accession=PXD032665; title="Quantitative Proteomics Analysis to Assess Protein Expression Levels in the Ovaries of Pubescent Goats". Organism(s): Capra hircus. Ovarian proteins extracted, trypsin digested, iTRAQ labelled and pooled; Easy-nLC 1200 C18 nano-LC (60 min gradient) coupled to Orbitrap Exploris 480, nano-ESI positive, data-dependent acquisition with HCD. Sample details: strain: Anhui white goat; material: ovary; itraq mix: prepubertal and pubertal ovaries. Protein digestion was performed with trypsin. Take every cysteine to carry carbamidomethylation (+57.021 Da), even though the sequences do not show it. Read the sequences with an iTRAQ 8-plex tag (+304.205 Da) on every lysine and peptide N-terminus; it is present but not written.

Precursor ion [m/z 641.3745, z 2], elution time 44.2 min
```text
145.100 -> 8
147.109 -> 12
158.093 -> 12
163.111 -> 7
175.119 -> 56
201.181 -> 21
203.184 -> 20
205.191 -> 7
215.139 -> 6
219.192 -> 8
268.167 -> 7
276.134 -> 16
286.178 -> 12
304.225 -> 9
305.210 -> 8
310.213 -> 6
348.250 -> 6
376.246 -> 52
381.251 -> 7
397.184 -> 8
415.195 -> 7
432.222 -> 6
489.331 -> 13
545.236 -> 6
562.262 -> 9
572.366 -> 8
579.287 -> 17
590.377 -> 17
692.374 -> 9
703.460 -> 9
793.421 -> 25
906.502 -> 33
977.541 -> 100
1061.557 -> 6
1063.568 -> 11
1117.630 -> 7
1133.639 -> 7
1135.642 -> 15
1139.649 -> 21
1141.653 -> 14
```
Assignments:
158.09 → y1-NH3
175.12 → y1
215.14 → int(IT)
276.13 → int(FQ)
305.21 → tag ion
348.25 → a1
376.25 → b1
415.20 → y3-NH3
432.22 → y3
489.33 → b2
562.26 → y4-NH3
572.37 → b3-H2O
579.29 → y4
590.38 → b3
692.37 → y5
703.46 → b4
793.42 → y6
906.50 → y7
Top hit: AITIFQER
How sure: high
Mods: only the fixed ones
Chemical formula: C51[13C]7H96N15[15N]O16
Theoretical neutral mass: 1280.7395 Da
Explained intensity: 49%
Observed mass: 1280.734 Da
Order not shown by the fragments: Q6-E7